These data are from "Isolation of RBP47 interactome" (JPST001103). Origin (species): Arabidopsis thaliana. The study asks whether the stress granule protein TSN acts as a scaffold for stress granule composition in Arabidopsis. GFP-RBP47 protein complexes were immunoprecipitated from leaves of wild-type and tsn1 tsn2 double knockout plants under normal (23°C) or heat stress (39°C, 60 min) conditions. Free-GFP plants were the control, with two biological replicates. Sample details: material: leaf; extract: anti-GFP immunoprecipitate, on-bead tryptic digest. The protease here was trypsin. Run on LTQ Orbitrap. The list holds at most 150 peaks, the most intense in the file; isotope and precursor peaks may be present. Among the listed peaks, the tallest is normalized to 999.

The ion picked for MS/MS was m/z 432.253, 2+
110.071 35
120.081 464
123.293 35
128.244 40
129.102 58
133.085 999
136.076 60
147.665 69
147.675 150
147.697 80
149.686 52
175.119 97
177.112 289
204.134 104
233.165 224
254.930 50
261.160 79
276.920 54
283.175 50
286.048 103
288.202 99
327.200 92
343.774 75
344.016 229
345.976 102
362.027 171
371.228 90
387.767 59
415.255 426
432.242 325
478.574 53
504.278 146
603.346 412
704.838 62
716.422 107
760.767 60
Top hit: FLVSELR
ID confidence: fairly high, 95%
Explained intensity: 27%
Backbone bonds with an ion: 4 of 6
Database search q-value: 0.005
Matched peaks: 120.081 is imm. F; 175.119 is y1; 233.165 is a2; 261.160 is b2; 288.202 is y2; 504.278 is y4; 603.346 is y5